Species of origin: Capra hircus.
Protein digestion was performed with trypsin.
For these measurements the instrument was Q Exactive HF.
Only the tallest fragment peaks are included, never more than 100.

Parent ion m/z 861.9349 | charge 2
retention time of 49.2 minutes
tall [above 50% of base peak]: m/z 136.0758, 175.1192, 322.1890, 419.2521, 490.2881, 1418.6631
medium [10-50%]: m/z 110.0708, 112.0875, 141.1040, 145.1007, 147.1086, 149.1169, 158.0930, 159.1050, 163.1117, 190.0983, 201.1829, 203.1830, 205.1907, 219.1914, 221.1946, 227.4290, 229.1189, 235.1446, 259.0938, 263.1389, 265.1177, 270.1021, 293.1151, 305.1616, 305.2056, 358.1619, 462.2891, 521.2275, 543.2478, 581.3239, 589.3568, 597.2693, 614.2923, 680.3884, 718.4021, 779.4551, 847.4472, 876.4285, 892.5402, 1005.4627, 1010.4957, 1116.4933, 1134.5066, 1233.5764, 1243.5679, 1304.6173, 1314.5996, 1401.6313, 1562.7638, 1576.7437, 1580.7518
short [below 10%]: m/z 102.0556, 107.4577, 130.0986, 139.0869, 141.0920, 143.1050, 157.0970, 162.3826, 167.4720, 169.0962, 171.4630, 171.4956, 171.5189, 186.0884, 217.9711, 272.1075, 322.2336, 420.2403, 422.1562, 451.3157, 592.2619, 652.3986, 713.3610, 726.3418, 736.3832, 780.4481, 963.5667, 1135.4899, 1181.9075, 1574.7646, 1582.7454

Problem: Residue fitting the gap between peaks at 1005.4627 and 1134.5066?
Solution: Measured gap 129.0439 versus residue mass 129.0426: a match to glutamate (E).

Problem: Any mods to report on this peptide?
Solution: Reportable modification: yes; an iTRAQ 8-plex tag on the N-terminus.

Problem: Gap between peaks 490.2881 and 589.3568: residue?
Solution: The observed gap, 99.0687, agrees with the residue mass of valine (V), 99.0684.

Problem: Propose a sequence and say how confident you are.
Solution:
* (+304.21)-NAVEEYVYEFR (99%)

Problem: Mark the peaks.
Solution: 102.0556 is immonium E, 112.0875 is immonium R-NH3, 136.0758 is immonium Y, 158.0930 is y1-NH3, 175.1192 is y1, 229.1189 is int VE, 235.1446 is int YV-CO, 259.0938 is int EE, 263.1389 is int YV, 265.1177 is int EY-CO, 293.1151 is int EY, 305.1616 is y2-NH3, 322.1890 is y2, 358.1619 is int VEE, 419.2521 is b1, 422.1562 is int EEY, 462.2891 is a2, 490.2881 is b2, 589.3568 is b3, 597.2693 is y4-NH3, 614.2923 is y4, 713.3610 is y5, 718.4021 is b4, 847.4472 is b5, 876.4285 is y6, 1005.4627 is y7, 1010.4957 is b6, 1116.4933 is y8-H2O, 1134.5066 is y8, 1233.5764 is y9, 1304.6173 is y10

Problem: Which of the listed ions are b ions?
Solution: b1, b2, b3, b4, b5 and b6.